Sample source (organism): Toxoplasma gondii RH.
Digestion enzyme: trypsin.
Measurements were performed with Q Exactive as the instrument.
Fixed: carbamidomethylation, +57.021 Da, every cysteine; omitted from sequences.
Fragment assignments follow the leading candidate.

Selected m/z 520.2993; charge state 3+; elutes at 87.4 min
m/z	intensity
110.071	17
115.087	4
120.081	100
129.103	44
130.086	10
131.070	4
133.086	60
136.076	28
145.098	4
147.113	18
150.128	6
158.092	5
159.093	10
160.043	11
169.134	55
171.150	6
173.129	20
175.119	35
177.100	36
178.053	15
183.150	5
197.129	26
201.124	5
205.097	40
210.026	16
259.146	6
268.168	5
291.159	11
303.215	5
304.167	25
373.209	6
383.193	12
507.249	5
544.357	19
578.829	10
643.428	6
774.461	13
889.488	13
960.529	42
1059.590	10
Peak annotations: 175.119 y1 +R, 303.215 y2 +K, 544.357 y5 +AAV, 643.428 y6 +V, 774.461 y7 +M, 889.488 y8 +D, 960.529 y9 +A, 1059.590 y10 +V, 578.829 y11(2+) +P, 205.097 b2 +GF, 304.167 b3 +V, 158.092 y1-NH3, 177.100 a2, 169.134 internal VP-CO, 197.129 internal VP, 268.168 internal PVA, 383.193 internal PVAD, 120.081 imm(F)
Possible peptides: {"GFVVPVADMVAAVKR": "almost certain, 99%"}
Mods: none; Elemental formula: C71H119N19O18S; Error: +3.8 ppm; Neutral mass: 1557.876 Da